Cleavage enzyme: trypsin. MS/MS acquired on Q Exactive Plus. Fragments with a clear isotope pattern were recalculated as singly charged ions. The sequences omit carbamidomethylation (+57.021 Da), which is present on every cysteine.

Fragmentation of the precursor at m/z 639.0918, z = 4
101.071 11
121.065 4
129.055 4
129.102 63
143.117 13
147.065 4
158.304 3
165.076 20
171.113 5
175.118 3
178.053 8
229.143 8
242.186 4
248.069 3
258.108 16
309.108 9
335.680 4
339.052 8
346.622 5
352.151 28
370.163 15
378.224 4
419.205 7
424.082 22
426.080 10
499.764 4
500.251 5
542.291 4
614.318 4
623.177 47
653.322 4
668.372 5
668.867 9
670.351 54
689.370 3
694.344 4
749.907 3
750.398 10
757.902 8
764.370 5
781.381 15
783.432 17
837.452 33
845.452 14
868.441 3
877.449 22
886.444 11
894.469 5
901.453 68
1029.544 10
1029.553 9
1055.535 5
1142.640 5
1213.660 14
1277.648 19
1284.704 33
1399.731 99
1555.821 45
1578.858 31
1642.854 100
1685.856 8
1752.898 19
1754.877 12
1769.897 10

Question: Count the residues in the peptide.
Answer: Length: 25 residues.

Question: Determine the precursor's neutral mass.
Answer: 2552.338 Da, the result of (m/z minus 1.00728) times 4.

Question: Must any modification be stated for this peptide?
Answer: Yes. Modification list: oxidation on M24.

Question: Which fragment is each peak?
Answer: 175.12 (y1 +R) | 419.21 (y3 +PM(+15.99)) | 901.45 (y8) | 1029.55 (y9 +K) | 1142.64 (y10 +I) | 1213.66 (y11 +A) | 1284.70 (y12 +A) | 1399.73 (y13 +D) | 749.91 (y14(2+) +V) | 1555.82 (y15 +G) | 1642.85 (y16 +S) | 171.11 (b2 +GL) | 542.29 (b6) | 670.35 (b7 +Q) | 335.68 (b7(2+)) | 783.43 (b8 +I) | 499.76 (b10(2+) +QS) | 1055.54 (b11 +G) | 837.45 (y8-CH4SO) | 1578.86 (y16-CH4SO) | 1752.90 (y17-H2O) | 877.45 (y17-NH3(2+)) | 653.32 (b7-NH3) | 894.47 (b9-NH3) | 143.12 (a2) | 242.19 (int. LK) | 258.11 (int. DAA) | 101.07 (immonium Q)

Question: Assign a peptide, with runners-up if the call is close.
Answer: GLKAGDQIQSGVDAAIKPGNTLPM(+15.99)R [confident]

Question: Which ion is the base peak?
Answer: That's y16 at m/z 1642.854, in other words the last 16 residues (SGVDAAIKPGNTLPMR), charge 1+.

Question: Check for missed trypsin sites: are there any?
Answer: 1; cleavage was missed after K3.

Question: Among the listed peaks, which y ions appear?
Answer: y1, y3, y8, y9, y10, y11, y12, y13, y14, y15 and y16.

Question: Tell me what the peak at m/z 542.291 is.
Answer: The peak at m/z 542.291 belongs to b6, i.e. the first 6 residues (GLKAGD), charge 1+.